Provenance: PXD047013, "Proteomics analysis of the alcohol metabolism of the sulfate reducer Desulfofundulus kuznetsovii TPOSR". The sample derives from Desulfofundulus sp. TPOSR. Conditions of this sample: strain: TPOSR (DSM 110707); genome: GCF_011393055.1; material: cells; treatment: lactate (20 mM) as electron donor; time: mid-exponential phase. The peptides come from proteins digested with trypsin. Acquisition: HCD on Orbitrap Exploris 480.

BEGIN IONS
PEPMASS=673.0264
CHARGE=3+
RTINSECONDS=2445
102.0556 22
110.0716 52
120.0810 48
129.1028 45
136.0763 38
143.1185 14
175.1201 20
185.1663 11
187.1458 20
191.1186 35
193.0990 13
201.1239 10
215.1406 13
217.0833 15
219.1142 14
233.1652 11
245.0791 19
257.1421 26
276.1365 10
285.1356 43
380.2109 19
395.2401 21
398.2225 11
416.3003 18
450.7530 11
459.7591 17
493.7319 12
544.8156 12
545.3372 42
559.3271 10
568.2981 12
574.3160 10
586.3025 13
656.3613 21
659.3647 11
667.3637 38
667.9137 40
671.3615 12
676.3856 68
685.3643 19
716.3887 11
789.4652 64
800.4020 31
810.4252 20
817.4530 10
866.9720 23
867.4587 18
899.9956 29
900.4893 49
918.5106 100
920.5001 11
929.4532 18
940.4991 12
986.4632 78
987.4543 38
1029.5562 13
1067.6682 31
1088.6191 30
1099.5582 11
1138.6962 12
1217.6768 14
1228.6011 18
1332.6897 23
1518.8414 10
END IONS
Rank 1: HFITSVDEGIEIMEKLR (90%)
PTMs: none; Formula: C89H145N23O28S; Calculated monoisotopic mass: 2016.0350 Da; Precursor error: +11.1 ppm; Bond coverage: 14 of 16; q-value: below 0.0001; Residues the ladder does not order: T4-S5, K15-L16
Assignments: y_1 175.1201, y_3 416.3003, y_4 545.3372, y_5 676.3856, y_6 789.4652, y_6^2 395.2401, y_7 918.5106, y_7^2 459.7591, y_9 1088.6191, y_9^2 544.8156, y_10 1217.6768, y_11 1332.6897, y_12^2 716.3887, y_14^2 810.4252, y_15^2 866.9720, y_16^2 940.4991, b_2 285.1356, b_3 398.2225, b_5 586.3025, b_6 685.3643, b_7 800.4020, b_8 929.4532, b_9 986.4632, b_9^2 493.7319, b_10 1099.5582, b_11 1228.6011, y_5-NH3 659.3647, y_7-H2O 900.4893, y_7-H2O^2 450.7530, b_3-H2O 380.2109, b_5-H2O 568.2981, b_6-H2O 667.3637, a_2 257.1421, internal IT-CO 187.1458, internal IT 215.1406, internal DE-CO 217.0833, internal DE 245.0791, E immonium 102.0556, H immonium 110.0716, F immonium 120.0810